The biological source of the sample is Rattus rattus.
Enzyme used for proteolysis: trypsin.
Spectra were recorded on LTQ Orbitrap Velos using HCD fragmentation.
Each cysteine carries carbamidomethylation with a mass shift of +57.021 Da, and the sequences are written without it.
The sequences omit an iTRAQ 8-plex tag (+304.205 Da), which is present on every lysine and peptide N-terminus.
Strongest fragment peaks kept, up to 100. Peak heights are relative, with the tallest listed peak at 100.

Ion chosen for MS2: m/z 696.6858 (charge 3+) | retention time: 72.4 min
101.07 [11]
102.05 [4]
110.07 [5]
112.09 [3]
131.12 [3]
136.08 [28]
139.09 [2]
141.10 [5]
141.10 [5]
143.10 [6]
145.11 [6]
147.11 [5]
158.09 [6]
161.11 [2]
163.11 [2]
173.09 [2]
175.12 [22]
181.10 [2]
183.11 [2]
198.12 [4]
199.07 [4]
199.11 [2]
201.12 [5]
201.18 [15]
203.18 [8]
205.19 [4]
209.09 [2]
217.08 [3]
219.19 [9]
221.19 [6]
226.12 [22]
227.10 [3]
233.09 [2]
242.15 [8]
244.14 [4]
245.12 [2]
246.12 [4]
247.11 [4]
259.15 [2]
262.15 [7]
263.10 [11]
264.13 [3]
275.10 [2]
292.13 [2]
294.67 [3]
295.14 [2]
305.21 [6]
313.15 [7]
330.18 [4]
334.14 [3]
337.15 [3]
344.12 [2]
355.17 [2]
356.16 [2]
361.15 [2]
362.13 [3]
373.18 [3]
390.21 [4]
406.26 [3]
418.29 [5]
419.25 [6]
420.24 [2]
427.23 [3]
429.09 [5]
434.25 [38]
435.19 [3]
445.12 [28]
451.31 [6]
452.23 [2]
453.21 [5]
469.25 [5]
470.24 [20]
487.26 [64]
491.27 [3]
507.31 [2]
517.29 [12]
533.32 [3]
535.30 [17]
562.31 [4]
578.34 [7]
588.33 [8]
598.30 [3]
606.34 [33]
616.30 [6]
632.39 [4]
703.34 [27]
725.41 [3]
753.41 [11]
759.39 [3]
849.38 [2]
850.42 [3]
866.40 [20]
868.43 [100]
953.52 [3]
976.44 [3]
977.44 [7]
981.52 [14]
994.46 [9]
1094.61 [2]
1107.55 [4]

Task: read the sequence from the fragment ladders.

Precursor: m/z 696.6858; charge: 3+; neutral mass: 2087.036 Da.

We read the y series from the C-terminus, starting from water plus a proton (19.018):
y1 175.12: +156.10 = R
y2 262.15: +87.03 = S
y3 390.21: +128.06 = Q
y4 487.26: +97.05 = P
y5 616.30: +129.04 = E
y6 703.34: +87.04 = S
y7 866.40: +163.06 = Y
y8 994.46: +128.06 = Q
y9 1107.55: +113.09 = L/I
MH+ - last y ion: 980.49 = an unresolved gap

Reading the b ions from the N-terminus, with a proton (1.007) as the start:
b1 434.25: +433.24 = E with the terminal +304.21
b2 535.30: +101.05 = T
b3 606.34: +71.04 = A
b4 753.41: +147.07 = F
b5 868.43: +115.02 = D
b6 981.52: +113.09 = L/I
b7 1094.61: +113.09 = L/I

The assignment is ETAFDILQYSEPQSR, and calculation gives its mass as 2087.048 Da. The steps do not tell L from I, so the letters chosen there are not shown by the ladders.

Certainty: near certain
Peak assignments: 868.43 b_5; 487.26 y_4; 434.25 b_1; 606.34 b_3; 136.08 imm(Y); 703.34 y_6; 226.12 int(PQ); 175.12 y_1; 866.40 y_7; 470.24 y_4-NH3; 535.30 b_2; 981.52 b_6; 517.29 b_2-H2O; 753.41 b_4; 263.10 int(FD); 101.07 imm(Q); 994.46 y_8; 242.15 int(LQ); 588.33 b_3-H2O; 977.44 y_8-NH3; 313.15 int(PQS); 578.34 a_3; 262.15 y_2; 158.09 y_1-NH3; 616.30 y_5; 305.21 cleaved tag; 469.25 y_4-H2O; 102.05 imm(E); 198.12 int(PQ-CO); 244.14 y_4²⁺; 390.21 y_3; 1107.55 y_9; 199.07 int(SE-H2O); 725.41 a_4; 373.18 y_3-NH3; 406.26 a_1; 850.42 b_5-H2O; 227.10 int(EP); 435.19 int(TAFD); 264.13 int(QY-CO); 598.30 y_5-H2O; 953.52 a_6; 334.14 int(AFD); 112.09 imm(R-NH3); 217.08 int(SE); 976.44 y_8-H2O; 1094.61 b_7; 292.13 int(QY); 507.31 a_2; 295.14 int(PQS-H2O); 173.09 int(TA); 209.09 int(EP-H2O); 245.12 y_2-NH3; 849.38 y_7-NH3; 199.11 int(EP-CO)